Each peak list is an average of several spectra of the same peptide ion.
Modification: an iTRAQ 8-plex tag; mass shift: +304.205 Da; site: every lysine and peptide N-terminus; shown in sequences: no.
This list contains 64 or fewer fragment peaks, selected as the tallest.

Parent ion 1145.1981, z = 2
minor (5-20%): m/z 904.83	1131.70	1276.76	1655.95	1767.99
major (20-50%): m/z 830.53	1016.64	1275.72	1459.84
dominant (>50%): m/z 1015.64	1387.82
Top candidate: LALEVLSEDLPGILAK
Estimated probability: 0.90
Other contenders: none in contention
Molecular formula: C91[13C]14H181N23[15N]2O30
Calculated mass: 2288.3817 Da
Share of listed intensity explained: 77%
Taxon: Arabidopsis thaliana
Stretches of unproven order: L1-V5, L6-D9, P11-L14, A15-K16
Peak annotations: 1015.64 -> y7, 1459.84 -> y11, 830.53 -> b5, 1387.82 -> b10, 1767.99 -> b14, 1131.70 -> a8, 1016.64 -> y7 M+1

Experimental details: Sample species: Arabidopsis thaliana. The technique used to fragment the peptides was CID. Expect fragment mass errors of up to 0.5 m/z.